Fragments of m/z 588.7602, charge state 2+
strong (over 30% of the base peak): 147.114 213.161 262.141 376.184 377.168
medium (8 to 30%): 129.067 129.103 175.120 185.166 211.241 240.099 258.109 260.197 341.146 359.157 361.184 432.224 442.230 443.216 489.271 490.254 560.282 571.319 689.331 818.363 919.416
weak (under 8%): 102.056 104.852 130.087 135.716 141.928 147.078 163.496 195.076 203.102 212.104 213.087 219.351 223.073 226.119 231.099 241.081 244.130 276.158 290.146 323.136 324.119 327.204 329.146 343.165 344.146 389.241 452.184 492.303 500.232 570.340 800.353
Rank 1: EQTEEQAADR (near certain)
PTMs: none
Precursor error: +0.3 ppm
Share of listed intensity explained: 26%
Bond coverage: 8 of 9
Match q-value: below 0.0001
Protein's organism: Bacillus subtilis
Order not fixed by the main ion series: E1-Q2
Assignments: {"y8": 919.416, "b2-H2O": 240.099, "y1": 175.120, "b3": 359.157, "y4": 432.224, "y6": 689.331, "b3-H2O": 341.146, "y5": 560.282, "y3": 361.184, "b2": 258.109, "y7": 818.363, "a1": 102.056, "EQA internal": 329.146, "b2-NH3": 241.081, "y2": 290.146, "y7-H2O": 800.353}

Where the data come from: Sample organism: Bacillus subtilis subsp. subtilis str. 168. Sample conditions: strain: 168. Digestion: trypsin. The peptides were measured on Q Exactive.